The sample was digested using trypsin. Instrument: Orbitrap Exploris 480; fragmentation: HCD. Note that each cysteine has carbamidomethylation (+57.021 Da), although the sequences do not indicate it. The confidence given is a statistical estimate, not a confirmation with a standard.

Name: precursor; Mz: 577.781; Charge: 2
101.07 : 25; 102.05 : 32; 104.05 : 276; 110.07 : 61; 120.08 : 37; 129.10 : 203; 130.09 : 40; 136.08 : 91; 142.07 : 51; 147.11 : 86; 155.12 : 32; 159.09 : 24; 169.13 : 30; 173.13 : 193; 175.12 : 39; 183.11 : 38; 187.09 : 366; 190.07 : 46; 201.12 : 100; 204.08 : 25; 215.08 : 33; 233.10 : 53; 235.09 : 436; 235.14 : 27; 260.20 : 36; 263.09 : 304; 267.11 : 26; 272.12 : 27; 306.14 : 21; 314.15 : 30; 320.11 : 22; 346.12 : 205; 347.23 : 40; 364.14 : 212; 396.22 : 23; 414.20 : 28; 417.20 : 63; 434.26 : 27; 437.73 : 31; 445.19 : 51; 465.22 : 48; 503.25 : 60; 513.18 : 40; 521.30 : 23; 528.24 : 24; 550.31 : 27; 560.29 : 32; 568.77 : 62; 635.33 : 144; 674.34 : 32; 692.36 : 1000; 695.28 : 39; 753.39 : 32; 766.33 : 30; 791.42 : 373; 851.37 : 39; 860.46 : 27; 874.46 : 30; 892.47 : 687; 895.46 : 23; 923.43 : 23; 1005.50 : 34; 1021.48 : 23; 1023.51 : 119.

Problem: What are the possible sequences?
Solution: MMTVGGGSSSLK
Estimated confidence: very strong

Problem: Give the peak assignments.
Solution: {"692.36": "y8+", "892.47": "y10+", "235.09": "a2+", "791.42": "y9+", "263.09": "b2+", "104.05": "immonium M", "364.14": "b3+", "346.12": "b3-H2O+", "129.10": "y1-H2O+", "173.13": "int. TV-CO", "635.33": "y7+", "1023.51": "y11+", "201.12": "int. TV", "147.11": "y1+", "568.77": "prec-H2O++", "503.25": "y11-H2O++", "233.10": "int. MT", "445.19": "b4-H2O+", "347.23": "y3+", "130.09": "y1-NH3+", "183.11": "int. TV-H2O", "260.20": "y2+", "1005.50": "y11-H2O+", "215.08": "int. MT-H2O", "674.34": "y8-H2O+", "437.73": "y10-H2O++", "874.46": "y10-H2O+", "434.26": "y4+", "521.30": "y5+"}

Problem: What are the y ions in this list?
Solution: y1, y2, y3, y4, y5, y7, y8, y9, y10 and y11.

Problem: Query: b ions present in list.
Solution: b2 and b3.